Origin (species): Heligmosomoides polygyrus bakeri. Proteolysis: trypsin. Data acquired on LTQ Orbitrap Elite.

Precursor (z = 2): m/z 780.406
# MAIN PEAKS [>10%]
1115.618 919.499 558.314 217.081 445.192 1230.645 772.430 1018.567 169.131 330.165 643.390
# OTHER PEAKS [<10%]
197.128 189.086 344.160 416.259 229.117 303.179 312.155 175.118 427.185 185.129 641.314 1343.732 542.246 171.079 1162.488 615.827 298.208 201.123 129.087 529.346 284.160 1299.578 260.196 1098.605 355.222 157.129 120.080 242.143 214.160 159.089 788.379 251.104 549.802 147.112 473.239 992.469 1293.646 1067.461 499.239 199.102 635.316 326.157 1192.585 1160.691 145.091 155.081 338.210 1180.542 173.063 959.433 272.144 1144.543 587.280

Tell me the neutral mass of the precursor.
The calculation (m/z − 1.00728) × 2 returns 1558.797 Da.

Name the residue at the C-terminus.
Residue: arginine (R).

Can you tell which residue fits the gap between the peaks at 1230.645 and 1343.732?
The separation is 113.087, consistent with leucine or isoleucine (L/I) at residue mass 113.084.

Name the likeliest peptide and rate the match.
TDLDPVFENLLQR
Confidence: almost certain, 99%
Alternatives: none

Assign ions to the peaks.
1115.618 -> y9, 919.499 -> y7, 558.314 -> y9^2+, 217.081 -> b2, 445.192 -> b4, 1230.645 -> y10, 772.430 -> y6, 1018.567 -> y8, 330.165 -> b3, 643.390 -> y5, 197.128 -> internal PV, 189.086 -> a2, 416.259 -> y3, 229.117 -> internal DL, 303.179 -> y2, 312.155 -> b3-H2O, 175.118 -> y1, 427.185 -> b4-H2O, 641.314 -> b6, 1343.732 -> y11, 542.246 -> b5, 615.827 -> y10^2+, 201.123 -> internal DL-CO, 529.346 -> y4, 120.080 -> F immonium, 788.379 -> b7, 549.802 -> y9-NH3^2+, 473.239 -> internal PVFE, 1144.543 -> b10, 587.280 -> internal PVFEN